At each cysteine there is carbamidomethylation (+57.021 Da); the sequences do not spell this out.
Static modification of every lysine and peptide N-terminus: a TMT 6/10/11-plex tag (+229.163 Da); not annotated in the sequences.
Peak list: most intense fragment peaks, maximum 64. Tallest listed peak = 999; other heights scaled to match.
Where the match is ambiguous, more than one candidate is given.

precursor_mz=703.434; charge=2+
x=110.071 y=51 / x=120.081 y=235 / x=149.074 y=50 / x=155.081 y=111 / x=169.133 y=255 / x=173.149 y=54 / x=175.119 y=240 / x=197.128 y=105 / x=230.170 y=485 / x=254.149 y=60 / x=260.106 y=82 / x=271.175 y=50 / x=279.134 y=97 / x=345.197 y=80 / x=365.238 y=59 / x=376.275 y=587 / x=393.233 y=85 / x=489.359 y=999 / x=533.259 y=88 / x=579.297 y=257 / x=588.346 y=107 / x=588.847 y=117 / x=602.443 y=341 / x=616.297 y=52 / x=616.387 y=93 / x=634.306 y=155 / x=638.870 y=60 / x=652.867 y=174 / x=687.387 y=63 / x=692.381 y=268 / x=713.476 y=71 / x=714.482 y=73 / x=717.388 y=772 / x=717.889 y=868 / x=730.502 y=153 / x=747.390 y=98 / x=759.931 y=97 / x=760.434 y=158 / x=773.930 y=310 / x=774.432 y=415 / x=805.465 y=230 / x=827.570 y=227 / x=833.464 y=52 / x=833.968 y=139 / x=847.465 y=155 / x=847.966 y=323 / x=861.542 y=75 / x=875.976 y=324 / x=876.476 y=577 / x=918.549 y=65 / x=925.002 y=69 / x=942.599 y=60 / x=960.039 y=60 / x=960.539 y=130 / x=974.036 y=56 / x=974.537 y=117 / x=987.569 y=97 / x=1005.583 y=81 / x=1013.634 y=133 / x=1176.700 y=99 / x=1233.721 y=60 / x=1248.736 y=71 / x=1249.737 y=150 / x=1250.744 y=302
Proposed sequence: YADIILSLLR, probability 0.99
Modified residues: only the fixed ones
Monoisotopic mass: 1404.8543 Da
Cleavages seen: 8 of 9
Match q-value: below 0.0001
Source protein: Thiopurine S-methyltransferase (Tpmt, O55060)
Organism: Mus musculus
Order taken from the database: none
Annotation:
y1+ 175.119
cleaved tag 230.170
y2-NH3+ 271.175
a1+ 365.238
b1+ 393.233
b3+ 579.297
b4+ 692.381
y6+ 714.482
b5+ 805.465
y7+ 827.570
b6+ 918.549
y8+ 942.599
b7-H2O+ 987.569
b7+ 1005.583
y9+ 1013.634

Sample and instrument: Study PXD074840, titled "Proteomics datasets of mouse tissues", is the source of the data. Species of origin: Mus musculus. Conditions of this sample: strain: C57BL/6N; sex: male and female mixed in TMT set. The digesting enzyme was trypsin. The peptide ions were fragmented by HCD; the mass spectrometer was Orbitrap Exploris 240.